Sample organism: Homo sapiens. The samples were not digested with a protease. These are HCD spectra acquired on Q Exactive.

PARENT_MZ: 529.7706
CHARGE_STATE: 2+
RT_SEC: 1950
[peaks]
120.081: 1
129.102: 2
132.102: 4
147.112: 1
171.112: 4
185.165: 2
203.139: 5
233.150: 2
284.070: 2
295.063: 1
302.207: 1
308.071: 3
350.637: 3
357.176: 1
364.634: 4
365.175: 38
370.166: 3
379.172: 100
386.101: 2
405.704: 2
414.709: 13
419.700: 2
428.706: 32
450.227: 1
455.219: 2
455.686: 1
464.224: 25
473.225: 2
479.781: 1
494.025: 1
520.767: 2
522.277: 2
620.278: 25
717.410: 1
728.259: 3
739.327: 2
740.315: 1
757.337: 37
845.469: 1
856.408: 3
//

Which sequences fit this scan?
NRFSDHVAL
Reliability: almost certain, 99%
Other possibilities: nothing close

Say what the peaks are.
{"y1": 132.102, "y2": 203.139, "y3": 302.207, "b5": 620.278, "b6": 757.337, "b6++": 379.172, "b7": 856.408, "b7++": 428.706, "b8++": 464.224, "b6-H2O": 739.327, "b6-NH3": 740.315, "b6-H2O++": 370.166, "b7-H2O++": 419.700, "b8-H2O++": 455.219, "precursor-H2O++": 520.767, "VA internal": 171.112, "imm. F": 120.081}

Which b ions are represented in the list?
b5, b6, b7 and b8.